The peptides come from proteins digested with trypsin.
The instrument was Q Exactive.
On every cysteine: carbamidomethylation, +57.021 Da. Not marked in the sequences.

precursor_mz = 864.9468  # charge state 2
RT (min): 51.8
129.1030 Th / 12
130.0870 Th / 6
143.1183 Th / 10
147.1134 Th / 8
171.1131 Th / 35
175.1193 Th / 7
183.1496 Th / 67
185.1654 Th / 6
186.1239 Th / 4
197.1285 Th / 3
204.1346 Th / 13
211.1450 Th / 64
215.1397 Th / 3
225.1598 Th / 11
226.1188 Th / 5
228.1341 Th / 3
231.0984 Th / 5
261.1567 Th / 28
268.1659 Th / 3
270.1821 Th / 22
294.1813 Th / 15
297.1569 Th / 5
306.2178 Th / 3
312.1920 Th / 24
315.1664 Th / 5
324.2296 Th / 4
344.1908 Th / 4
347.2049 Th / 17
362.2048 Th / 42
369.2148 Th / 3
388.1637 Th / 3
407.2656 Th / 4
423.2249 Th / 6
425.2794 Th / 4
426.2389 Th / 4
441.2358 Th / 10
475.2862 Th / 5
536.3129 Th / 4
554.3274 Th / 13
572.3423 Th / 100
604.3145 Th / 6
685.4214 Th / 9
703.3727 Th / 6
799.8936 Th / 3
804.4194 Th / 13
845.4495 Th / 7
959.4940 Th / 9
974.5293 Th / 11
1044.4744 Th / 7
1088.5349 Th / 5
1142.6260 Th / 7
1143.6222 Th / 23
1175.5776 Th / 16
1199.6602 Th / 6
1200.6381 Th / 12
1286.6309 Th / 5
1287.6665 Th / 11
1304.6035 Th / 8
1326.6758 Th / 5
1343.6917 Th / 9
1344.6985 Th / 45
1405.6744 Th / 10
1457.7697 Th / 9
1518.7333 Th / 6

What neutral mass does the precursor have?
A neutral mass of 1727.879 Da follows from (m/z − 1.00728) × 2.

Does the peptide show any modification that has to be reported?
No modification to report.

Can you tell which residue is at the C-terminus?
K (lysine).

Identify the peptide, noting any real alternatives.
LPLTESENCLPLTGGK
Match confidence: 0.99
Runners-up: none in contention

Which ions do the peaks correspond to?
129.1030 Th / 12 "y1-H2O"
130.0870 Th / 6 "y1-NH3"
143.1183 Th / 10 "?"
147.1134 Th / 8 "y1"
171.1131 Th / 35 "?"
175.1193 Th / 7 "?"
183.1496 Th / 67 "a2"
185.1654 Th / 6 "?"
186.1239 Th / 4 "y2-H2O"
197.1285 Th / 3 "int. LT-H2O"
204.1346 Th / 13 "y2"
211.1450 Th / 64 "b2"
215.1397 Th / 3 "int. LT"
225.1598 Th / 11 "?"
226.1188 Th / 5 "?"
228.1341 Th / 3 "?"
231.0984 Th / 5 "int. TE"
261.1567 Th / 28 "y3"
268.1659 Th / 3 "?"
270.1821 Th / 22 "?"
294.1813 Th / 15 "int. PLT-H2O"
297.1569 Th / 5 "?"
306.2178 Th / 3 "b3-H2O"
312.1920 Th / 24 "int. PLT"
315.1664 Th / 5 "?"
324.2296 Th / 4 "b3"
344.1908 Th / 4 "y4-H2O"
347.2049 Th / 17 "?"
362.2048 Th / 42 "y4"
369.2148 Th / 3 "int. PLTG"
388.1637 Th / 3 "int. NCL"
407.2656 Th / 4 "b4-H2O"
423.2249 Th / 6 "y8++"
425.2794 Th / 4 "b4"
426.2389 Th / 4 "int. PLTGG"
441.2358 Th / 10 "int. PLTE"
475.2862 Th / 5 "y5"
536.3129 Th / 4 "b5-H2O"
554.3274 Th / 13 "b5"
572.3423 Th / 100 "y6"
604.3145 Th / 6 "?"
685.4214 Th / 9 "y7"
703.3727 Th / 6 "?"
799.8936 Th / 3 "y15-NH3++"
804.4194 Th / 13 "?"
845.4495 Th / 7 "y8"
959.4940 Th / 9 "y9"
974.5293 Th / 11 "?"
1044.4744 Th / 7 "b9"
1088.5349 Th / 5 "y10"
1142.6260 Th / 7 "?"
1143.6222 Th / 23 "?"
1175.5776 Th / 16 "y11"
1199.6602 Th / 6 "?"
1200.6381 Th / 12 "?"
1286.6309 Th / 5 "?"
1287.6665 Th / 11 "?"
1304.6035 Th / 8 "y12"
1326.6758 Th / 5 "?"
1343.6917 Th / 9 "?"
1344.6985 Th / 45 "?"
1405.6744 Th / 10 "y13"
1457.7697 Th / 9 "?"
1518.7333 Th / 6 "y14"
Further peaks fit a co-eluting peptide: VAVIGSGPAGLTVAADTAR (2+, m/z 863.48): 171.1131 (b2) | 175.1193 (y1) | 270.1821 (b3) | 347.2049 (y3) | 703.3727 (y7) | 804.4194 (y8) | 974.5293 (y10) | 1142.6260 (y12) | 1343.6917 (y15)